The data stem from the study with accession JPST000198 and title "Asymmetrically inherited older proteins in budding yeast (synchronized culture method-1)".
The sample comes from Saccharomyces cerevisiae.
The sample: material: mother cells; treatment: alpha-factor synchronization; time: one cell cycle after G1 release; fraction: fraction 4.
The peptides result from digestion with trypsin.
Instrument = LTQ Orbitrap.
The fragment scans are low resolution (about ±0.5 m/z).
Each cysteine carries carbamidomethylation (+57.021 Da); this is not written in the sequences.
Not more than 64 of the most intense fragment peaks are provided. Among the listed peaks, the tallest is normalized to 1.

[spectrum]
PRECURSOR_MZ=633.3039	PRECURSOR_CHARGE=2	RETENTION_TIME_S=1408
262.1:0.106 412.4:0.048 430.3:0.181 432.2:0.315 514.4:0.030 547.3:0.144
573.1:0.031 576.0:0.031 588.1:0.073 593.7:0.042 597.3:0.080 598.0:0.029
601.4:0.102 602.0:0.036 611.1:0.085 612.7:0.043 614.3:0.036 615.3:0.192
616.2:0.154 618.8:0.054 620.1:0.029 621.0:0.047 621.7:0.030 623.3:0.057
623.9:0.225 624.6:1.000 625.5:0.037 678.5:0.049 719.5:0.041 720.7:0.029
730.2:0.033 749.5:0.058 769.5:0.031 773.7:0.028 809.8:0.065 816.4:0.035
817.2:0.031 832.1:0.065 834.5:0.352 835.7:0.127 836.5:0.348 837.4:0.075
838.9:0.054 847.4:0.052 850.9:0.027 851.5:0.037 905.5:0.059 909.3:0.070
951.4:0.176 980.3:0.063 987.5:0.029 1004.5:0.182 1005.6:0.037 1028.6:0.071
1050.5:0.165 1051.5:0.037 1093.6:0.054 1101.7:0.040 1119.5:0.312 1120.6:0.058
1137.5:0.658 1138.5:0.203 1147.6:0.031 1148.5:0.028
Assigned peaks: 262.1 -> y2 +DK, 432.2 -> y4 +AV, 547.3 -> y5 +D, 749.5 -> y7 +AM, 836.5 -> y8 +S, 951.4 -> y9 +D, 1050.5 -> y10 +V, 1137.5 -> y11 +S, 430.3 -> b4, 719.5 -> b7 +SAM, 834.5 -> b8 +D, 905.5 -> b9 +A, 1004.5 -> b10 +V, 1119.5 -> b11 +D, 816.4 -> b8-H2O, 987.5 -> b10-NH3, 624.6 -> prec-H2O^2+, 835.7 -> b8 iso1, 837.4 -> y8 iso1, 1005.6 -> b10 iso1, 1051.5 -> y10 iso1, 1138.5 -> y11 iso1
Shortlist:
1. KSVDSAMDAVDK 99%
Mods: none | Precursor error: -2.9 ppm | Bonds covered: 10 of 11 | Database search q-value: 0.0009 | Residues the ladder does not order: A6-M7